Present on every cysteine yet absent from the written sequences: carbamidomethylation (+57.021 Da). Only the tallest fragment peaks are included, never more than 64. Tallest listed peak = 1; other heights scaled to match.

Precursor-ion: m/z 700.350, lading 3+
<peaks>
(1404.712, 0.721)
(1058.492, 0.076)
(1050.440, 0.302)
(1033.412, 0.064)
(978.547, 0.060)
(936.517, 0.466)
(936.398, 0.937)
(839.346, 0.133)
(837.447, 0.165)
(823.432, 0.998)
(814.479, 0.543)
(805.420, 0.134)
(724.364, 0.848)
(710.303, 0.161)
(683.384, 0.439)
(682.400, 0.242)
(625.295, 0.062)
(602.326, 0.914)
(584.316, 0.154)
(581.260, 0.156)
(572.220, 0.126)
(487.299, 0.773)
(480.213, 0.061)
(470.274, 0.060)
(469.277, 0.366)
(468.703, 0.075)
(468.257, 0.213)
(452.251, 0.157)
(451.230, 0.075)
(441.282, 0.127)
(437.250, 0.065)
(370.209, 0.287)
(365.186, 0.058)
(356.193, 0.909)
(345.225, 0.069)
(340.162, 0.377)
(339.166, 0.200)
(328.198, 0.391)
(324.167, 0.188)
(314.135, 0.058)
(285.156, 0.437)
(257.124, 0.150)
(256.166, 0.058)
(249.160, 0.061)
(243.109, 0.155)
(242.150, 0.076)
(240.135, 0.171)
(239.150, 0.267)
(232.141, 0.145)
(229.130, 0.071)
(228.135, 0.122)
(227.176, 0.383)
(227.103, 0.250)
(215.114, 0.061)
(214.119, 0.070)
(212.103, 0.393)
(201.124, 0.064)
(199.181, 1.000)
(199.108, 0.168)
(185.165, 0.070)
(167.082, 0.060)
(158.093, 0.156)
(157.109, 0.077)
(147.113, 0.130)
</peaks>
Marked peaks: 147.113 is y1 +K, 365.186 is y3 +MS, 480.213 is y4 +D, 581.260 is y5 +T, 710.303 is y6 +E, 839.346 is y7 +E, 936.398 is y8 +P, 468.703 is y8 2+, 1050.440 is y9 +N, 324.167 is b3 +VSH, 437.250 is b4 +L, 724.364 is b7 +SEA, 823.432 is b8 +V, 936.517 is b9 +L, 1033.412 is y9-NH3, 805.420 is b8-H2O, 572.220 is int PEETD
Hits:
- VSHLSEAVLLNPEETDMSK (0.99)
Modifications: none | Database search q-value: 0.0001 | Order not fixed by the main ion series: V1-H3, S5-A7, M17-S18

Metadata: The digestion used trypsin. The data come from Q Exactive.